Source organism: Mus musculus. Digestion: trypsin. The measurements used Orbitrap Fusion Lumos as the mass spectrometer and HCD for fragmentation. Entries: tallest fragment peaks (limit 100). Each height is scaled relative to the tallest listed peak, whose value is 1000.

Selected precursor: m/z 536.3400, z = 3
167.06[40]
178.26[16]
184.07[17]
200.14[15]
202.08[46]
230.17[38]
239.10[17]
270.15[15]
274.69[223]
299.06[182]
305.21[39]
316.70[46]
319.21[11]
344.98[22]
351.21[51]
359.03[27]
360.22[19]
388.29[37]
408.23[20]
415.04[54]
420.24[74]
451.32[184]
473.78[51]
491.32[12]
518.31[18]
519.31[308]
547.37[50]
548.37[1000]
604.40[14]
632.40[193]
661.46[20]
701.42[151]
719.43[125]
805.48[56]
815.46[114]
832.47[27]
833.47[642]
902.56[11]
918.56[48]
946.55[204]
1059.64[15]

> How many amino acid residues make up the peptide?
Peptide length = 9 residues.

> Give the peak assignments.
451.32 = y(1), 548.37 = y(2), 274.69 = y(2)++, 661.46 = y(3), 420.24 = b(1), 519.31 = b(2), 632.40 = b(3), 719.43 = b(4), 833.47 = b(5), 946.55 = b(6), 1059.64 = b(7), 701.42 = b(4)-H2O, 815.46 = b(5)-H2O, 491.32 = a(2), 604.40 = a(3), 805.48 = a(5), 918.56 = a(6), 184.07 = internal SN-H2O, 202.08 = internal SN, 305.21 = whole tag

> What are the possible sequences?
(tmtpro)-DVLSNLIPK(tmtpro), 99%